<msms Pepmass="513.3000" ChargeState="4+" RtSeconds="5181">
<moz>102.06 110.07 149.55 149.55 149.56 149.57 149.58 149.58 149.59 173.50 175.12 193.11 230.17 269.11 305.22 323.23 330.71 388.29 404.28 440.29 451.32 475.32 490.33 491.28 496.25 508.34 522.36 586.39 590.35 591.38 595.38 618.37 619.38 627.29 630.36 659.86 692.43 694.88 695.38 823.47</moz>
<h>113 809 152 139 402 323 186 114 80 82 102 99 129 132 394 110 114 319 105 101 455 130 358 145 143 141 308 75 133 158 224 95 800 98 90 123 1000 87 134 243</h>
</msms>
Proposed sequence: K[+304.2071]GEITGTVHMPSGK[+304.2071]
Estimated confidence: 90%
Formula: C77[13C]14H154N20[15N]4O26S; Precursor mass error: +8.3 ppm; Matched intensity: 55%; Cleavages seen: 8 of 13; Neutral mass: 2049.171 Da; Order not shown by the fragments: K1-G2, T5-H9
Peaks accounted for: y4 at 692.43, immonium H at 110.07, b3 at 619.38, y1 at 451.32, cleaved tag at 305.22, b2 at 490.33, y5 at 823.47, y3 at 595.38, a3 at 591.38, y2 at 508.34, int HM at 269.11, y10^2 at 659.86, immonium E at 102.06

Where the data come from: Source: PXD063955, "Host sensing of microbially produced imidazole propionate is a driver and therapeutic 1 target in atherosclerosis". The sample derives from Mus musculus. Digestion was done with trypsin. The instrument in this experiment was Orbitrap Fusion; ions were fragmented by HCD.